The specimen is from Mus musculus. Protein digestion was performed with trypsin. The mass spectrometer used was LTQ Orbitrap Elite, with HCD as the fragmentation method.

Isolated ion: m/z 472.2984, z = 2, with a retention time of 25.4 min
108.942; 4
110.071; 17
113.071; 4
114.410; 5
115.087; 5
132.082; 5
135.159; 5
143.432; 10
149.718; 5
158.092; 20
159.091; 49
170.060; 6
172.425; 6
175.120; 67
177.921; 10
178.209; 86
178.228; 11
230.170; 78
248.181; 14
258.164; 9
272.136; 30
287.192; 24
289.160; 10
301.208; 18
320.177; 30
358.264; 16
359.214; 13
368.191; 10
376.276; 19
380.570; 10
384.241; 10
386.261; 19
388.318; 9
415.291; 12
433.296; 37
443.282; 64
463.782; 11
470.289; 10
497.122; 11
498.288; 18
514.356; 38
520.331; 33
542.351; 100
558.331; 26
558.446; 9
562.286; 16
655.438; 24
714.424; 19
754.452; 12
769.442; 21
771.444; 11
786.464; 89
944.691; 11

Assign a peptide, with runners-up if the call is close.
(tmt)-GVGVLNR
How sure: near certain, 99%
Other candidates: none in contention

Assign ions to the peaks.
158.092 y1-NH3; 175.120 y1; 230.170 whole tag; 272.136 y2-NH3; 287.192 b1; 289.160 y2; 358.264 a2; 386.261 b2; 415.291 a3; 443.282 b3; 463.782 prec-NH3^2+; 514.356 a4; 542.351 b4; 558.331 y5; 655.438 b5

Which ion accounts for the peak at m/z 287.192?
Peak m/z 287.192 -> b1: the first residue (G), charge 1+.